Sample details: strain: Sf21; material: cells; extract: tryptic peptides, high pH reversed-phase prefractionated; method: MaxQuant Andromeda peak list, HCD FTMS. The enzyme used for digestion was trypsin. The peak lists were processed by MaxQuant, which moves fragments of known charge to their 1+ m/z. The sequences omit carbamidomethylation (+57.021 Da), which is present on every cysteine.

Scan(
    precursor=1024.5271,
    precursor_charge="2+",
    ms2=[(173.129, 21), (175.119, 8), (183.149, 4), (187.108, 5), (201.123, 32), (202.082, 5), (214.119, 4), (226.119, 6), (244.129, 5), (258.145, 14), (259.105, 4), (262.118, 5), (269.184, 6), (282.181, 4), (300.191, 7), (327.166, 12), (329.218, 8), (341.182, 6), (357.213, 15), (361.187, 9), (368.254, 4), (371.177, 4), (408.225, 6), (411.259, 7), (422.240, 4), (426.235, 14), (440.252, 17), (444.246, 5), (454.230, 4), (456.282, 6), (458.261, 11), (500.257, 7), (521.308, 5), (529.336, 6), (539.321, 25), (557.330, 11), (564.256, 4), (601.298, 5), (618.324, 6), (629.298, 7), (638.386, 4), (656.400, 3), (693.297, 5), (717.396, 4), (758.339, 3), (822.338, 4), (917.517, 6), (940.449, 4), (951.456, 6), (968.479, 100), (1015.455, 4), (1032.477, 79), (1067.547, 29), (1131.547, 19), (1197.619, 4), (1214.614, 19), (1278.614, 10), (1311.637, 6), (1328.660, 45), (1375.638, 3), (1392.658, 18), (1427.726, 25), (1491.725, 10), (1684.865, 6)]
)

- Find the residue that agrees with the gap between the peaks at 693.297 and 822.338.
  gap=129.041; residue=glutamate (E); residue mass=129.043

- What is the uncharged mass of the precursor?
  It comes to 2047.040 Da, via (m/z − 1.00728) × 2.

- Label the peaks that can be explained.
  m/z 173.129: a2+
m/z 175.119: y1+
m/z 201.123: b2+
m/z 226.119: internal VSG-H2O
m/z 244.129: internal VSG
m/z 258.145: internal SGL
m/z 282.181: b3-H2O+
m/z 300.191: b3+
m/z 357.213: internal VSGL
m/z 361.187: internal VNF
m/z 426.235: b5-H2O+
m/z 444.246: b5+
m/z 500.257: y4-CH4SO+
m/z 529.336: a6+
m/z 539.321: b6-H2O+
m/z 557.330: b6+
m/z 564.256: y4+
m/z 629.298: y5-CH4SO+
m/z 638.386: b7-H2O+
m/z 656.400: b7+
m/z 693.297: y5+
m/z 758.339: y6-CH4SO+
m/z 822.338: y6+
m/z 917.517: b9+
m/z 968.479: y8-CH4SO+
m/z 1015.455: y8-NH3+
m/z 1032.477: y8+
m/z 1067.547: y9-CH4SO+
m/z 1131.547: y9+
m/z 1214.614: y10-CH4SO+
m/z 1278.614: y10+
m/z 1328.660: y11-CH4SO+
m/z 1375.638: y11-NH3+
m/z 1392.658: y11+
m/z 1427.726: y12-CH4SO+
m/z 1491.725: y12+
m/z 1684.865: y15-CH4SO+

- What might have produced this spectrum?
  TVVSGLVNFVPIEEM(ox)QNR 0.98

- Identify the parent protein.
  Tyrosine--tRNA ligase (LOC126913064, A0A2H1V1Y3, Spodoptera frugiperda), residues 395 to 412.

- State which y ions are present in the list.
  y1, y4, y5, y6, y8, y9, y10, y11 and y12.

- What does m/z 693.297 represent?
  m/z 693.297 is y5+: the last 5 residues (EMQNR), charge 1+.